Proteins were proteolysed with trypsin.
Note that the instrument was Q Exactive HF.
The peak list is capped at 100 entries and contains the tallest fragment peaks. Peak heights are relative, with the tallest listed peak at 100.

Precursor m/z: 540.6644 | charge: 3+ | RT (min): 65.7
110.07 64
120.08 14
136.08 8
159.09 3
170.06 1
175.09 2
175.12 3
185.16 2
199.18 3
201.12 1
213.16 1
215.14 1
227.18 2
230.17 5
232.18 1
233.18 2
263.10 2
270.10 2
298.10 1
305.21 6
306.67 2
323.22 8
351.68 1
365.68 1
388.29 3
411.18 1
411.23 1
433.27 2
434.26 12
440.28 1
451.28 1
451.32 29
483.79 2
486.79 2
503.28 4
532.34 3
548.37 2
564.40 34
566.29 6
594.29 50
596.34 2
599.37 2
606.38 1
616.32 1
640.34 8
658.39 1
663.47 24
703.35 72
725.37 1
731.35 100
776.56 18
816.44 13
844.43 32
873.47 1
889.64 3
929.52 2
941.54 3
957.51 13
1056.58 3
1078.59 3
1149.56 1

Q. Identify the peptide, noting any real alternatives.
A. (tmtpro)-EC(cam)HLLVLK(tmtpro) (prob. 99%)

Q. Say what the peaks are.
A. 110.07: imm H, 185.16: internal LV-CO, 199.18: internal LL-CO, 213.16: internal LV, 227.18: internal LL, 270.10: internal C(cam)H-CO, 298.10: internal C(cam)H, 305.21: intact tag, 411.18: internal C(cam)HL, 434.26: b1+, 451.32: y1+, 564.40: y2+, 566.29: a2+, 594.29: b2+, 663.47: y3+, 703.35: a3+, 731.35: b3+, 776.56: y4+, 816.44: a4+, 844.43: b4+, 889.64: y5+, 929.52: a5+, 957.51: b5+, 1056.58: b6+

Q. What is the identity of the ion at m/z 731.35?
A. The m/z 731.35 peak is b3+, meaning the first 3 residues (ECH), charge 1+.

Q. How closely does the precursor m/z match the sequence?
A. Theory gives m/z 540.6648; the error is then -0.7 ppm.

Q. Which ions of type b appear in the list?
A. b1, b2, b3, b4, b5 and b6.